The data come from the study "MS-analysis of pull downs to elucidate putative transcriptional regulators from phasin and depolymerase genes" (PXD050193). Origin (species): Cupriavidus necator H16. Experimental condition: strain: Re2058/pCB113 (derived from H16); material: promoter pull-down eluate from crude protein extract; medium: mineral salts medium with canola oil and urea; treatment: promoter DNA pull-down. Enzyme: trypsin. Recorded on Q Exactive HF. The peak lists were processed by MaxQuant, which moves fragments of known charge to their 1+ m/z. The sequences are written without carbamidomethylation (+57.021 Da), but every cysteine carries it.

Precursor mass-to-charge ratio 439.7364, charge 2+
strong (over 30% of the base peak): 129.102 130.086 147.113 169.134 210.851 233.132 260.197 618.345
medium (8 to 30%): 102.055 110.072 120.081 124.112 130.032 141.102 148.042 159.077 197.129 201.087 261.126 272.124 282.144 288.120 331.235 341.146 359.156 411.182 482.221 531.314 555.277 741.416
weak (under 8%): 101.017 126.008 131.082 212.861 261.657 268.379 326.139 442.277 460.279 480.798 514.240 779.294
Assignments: {"147.113": "y1", "260.197": "y2", "331.235": "y3", "460.279": "y4", "531.314": "y5", "618.345": "y6", "261.126": "b2", "129.102": "y1-H2O", "130.086": "y1-NH3", "197.129": "b2-CH4SO", "555.277": "b6-CH4SO", "233.132": "a2", "131.082": "int(SA-CO)", "159.077": "int(SA)", "201.087": "int(AE)", "272.124": "int(AEA)", "288.120": "int(SAE)", "359.156": "int(SAEA)", "102.055": "immonium E"}
Top candidate: M[+15.9949]LSAEALK
Certainty: 99%
Theoretical neutral mass: 877.4579 Da
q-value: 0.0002
From protein: NADH dehydrogenase chain E (nuoE, Q0KCS6)
Protein's organism: Cupriavidus necator
Observed mass: 877.458 Da